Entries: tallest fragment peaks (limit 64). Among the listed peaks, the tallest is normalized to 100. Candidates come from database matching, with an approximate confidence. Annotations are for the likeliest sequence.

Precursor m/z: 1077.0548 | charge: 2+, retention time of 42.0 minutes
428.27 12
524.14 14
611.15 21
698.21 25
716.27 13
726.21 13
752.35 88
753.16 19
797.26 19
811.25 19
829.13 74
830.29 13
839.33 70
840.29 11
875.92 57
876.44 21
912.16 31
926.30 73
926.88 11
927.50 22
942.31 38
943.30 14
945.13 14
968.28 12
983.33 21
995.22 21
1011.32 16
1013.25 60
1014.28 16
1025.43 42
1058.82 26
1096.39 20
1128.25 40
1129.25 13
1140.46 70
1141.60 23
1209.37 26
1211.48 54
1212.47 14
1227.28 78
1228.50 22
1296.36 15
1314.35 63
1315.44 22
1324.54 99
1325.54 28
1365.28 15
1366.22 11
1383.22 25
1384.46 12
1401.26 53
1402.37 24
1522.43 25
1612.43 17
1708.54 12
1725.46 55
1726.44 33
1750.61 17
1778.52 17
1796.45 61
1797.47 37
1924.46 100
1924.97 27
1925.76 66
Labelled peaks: y4 = 428.27, y7 = 752.35, y8 = 839.33, y9 = 926.30, y10 = 1025.43, y11 = 1140.46, y12 = 1211.48, y13 = 1324.54, y17 = 1750.61, y17++ = 875.92, b8 = 829.13, b9 = 942.31, b10 = 1013.25, b11 = 1128.25, b12 = 1227.28, b13 = 1314.35, b16 = 1612.43, b17 = 1725.46, b20++ = 1011.32, y5-NH3 = 524.14, b8-H2O = 811.25, b10-H2O = 995.22, b12-H2O = 1209.37, b13-H2O = 1296.36, b17-NH3 = 1708.54, y7 M+1 = 753.16, b8 M+1 = 830.29, y8 M+1 = 840.29, b9 M+1 = 943.30, b10 M+1 = 1014.28, b11 M+1 = 1129.25, y11 M+1 = 1141.60, y12 M+1 = 1212.47, b13 M+1 = 1315.44, y13 M+1 = 1325.54, b17 M+1 = 1726.44
Plausible peptides:
* TDADPDTILADVSSPNIAKPL (confidence 99%)
Formula: C93H153N23O35
Calculated mass: 2152.0899 Da
Share of listed intensity explained: 64%
Cleavages seen: 11 of 20
Neutral mass: 2152.095 Da

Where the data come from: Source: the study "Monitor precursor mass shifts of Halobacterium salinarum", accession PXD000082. Species listed for the study: Halobacterium salinarum and Homo sapiens. The sample: strain: NRC-1; material: gas vesicle-depleted cell lysate; medium: complex Halobacterium medium with trace metals (CM+). Protein digestion was performed with trypsin. Peptides were fragmented with CID and the spectra were recorded on LTQ Orbitrap. Fragment tolerance: 0.5 m/z.